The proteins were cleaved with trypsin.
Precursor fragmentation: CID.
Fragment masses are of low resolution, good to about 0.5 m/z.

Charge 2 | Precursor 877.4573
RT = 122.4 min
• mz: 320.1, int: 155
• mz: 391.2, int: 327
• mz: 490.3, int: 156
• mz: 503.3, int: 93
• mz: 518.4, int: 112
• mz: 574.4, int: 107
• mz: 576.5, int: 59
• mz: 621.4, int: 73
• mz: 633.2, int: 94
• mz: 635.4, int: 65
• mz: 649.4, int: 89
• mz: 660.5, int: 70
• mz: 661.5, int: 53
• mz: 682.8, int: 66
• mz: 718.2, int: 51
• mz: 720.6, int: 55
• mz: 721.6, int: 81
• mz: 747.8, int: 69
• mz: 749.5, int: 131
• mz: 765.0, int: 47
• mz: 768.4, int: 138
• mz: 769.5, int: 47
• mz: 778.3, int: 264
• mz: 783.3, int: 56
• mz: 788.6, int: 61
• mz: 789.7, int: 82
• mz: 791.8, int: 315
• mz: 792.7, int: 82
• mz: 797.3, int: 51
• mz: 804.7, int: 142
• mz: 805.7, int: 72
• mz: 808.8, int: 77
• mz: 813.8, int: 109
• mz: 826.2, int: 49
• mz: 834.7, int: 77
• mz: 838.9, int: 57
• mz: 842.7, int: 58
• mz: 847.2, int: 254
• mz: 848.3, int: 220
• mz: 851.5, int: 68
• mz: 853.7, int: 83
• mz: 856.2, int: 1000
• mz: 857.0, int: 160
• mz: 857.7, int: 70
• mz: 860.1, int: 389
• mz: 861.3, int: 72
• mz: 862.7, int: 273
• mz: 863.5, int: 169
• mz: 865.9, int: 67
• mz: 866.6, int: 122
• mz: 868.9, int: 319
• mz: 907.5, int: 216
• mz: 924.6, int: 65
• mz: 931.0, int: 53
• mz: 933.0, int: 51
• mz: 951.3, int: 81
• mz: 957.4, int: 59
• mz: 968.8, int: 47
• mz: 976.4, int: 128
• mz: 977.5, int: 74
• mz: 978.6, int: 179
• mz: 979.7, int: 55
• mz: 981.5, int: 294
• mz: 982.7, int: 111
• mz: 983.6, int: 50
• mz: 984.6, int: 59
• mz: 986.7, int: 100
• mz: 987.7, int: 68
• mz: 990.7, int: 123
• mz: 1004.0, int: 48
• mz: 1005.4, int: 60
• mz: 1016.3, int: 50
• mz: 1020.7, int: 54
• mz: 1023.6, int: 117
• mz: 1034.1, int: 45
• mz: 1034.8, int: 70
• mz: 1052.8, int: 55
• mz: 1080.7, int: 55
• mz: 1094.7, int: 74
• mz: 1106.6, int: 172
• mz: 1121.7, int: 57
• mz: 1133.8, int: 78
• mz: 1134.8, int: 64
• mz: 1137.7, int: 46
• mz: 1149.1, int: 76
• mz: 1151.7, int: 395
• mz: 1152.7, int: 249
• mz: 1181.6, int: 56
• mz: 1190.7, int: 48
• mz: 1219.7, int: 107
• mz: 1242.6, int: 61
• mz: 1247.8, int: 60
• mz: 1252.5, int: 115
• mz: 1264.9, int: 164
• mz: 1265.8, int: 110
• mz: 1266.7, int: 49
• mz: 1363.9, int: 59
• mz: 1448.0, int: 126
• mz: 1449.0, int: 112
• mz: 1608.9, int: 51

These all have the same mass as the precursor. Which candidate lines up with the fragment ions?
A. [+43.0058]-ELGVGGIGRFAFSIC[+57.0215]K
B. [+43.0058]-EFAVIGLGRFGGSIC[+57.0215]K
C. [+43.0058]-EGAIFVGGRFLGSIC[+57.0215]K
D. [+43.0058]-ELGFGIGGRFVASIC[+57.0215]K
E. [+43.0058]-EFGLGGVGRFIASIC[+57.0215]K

Chosen: B ([+43.0058]-EFAVIGLGRFGGSIC[+57.0215]K).

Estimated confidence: 90%
What each peak is: b2 (320.1), b3 (391.2), b4 (490.3), y11 2+ (576.5), y6 (621.4), y12 2+ (633.2), b6 (660.5), y14 2+ (718.2), y7 (768.4), y7 13C (769.5), y15 2+ (791.8), b15 2+ (804.7), parent-H2O 2+ (868.9), y8-NH3 (907.5), y8 (924.6), y9 (981.5), y9 13C (982.7), b9 (986.7), b9 13C (987.7), y10 (1094.7), y11 (1151.7), y11 13C (1152.7), b11 (1190.7), a12 (1219.7), y12 (1264.9), y12 13C (1265.8), y13 (1363.9), b14 (1448.0), b14 13C (1449.0)